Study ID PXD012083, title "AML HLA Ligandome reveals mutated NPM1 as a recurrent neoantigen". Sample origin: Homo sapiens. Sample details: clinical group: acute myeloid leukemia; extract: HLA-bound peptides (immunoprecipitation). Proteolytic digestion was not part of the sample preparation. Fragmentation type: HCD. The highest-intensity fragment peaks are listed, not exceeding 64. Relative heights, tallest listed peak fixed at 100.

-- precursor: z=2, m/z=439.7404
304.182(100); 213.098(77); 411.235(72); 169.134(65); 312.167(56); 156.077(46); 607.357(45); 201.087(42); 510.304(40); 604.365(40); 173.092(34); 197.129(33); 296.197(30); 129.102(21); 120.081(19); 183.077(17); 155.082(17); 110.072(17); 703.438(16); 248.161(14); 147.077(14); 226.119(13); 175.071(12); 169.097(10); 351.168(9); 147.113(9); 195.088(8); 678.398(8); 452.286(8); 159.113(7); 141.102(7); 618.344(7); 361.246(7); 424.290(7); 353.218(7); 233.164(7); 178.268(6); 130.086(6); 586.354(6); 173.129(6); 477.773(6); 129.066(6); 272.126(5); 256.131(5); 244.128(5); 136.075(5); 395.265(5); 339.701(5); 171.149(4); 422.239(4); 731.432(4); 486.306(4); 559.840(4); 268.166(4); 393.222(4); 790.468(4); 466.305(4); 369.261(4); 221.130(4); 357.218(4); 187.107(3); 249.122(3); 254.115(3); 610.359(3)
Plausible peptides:
1. EAAPVVVGH	99%
Modified residues: none
Monoisotopic mass: 877.4658 Da
Precursor mass error: +0.5 ppm
Share of listed intensity explained: 71%
Backbone bonds with an ion: 7 of 8
Protein's organism: Homo sapiens
Stretches of unproven order: E1-A2
Fragment annotation:
imm(H): 110.07
internal-AP-CO: 141.10
y1: 156.08
internal-AP: 169.10
internal-PV-CO: 169.13
a2: 173.09
b2-H2O: 183.08
y2-H2O: 195.09
internal-PV: 197.13
b2: 201.09
y2: 213.10
a3: 244.13
b3-H2O: 254.12
internal-APV: 268.17
b3: 272.13
internal-PVV: 296.20
y6^2: 304.18
y3: 312.17
y7^2: 339.70
b4-H2O: 351.17
y4-H2O: 393.22
internal-PVVV: 395.27
y4: 411.24
internal-PVVVG: 452.29
y5: 510.30
y6: 607.36
y7: 678.40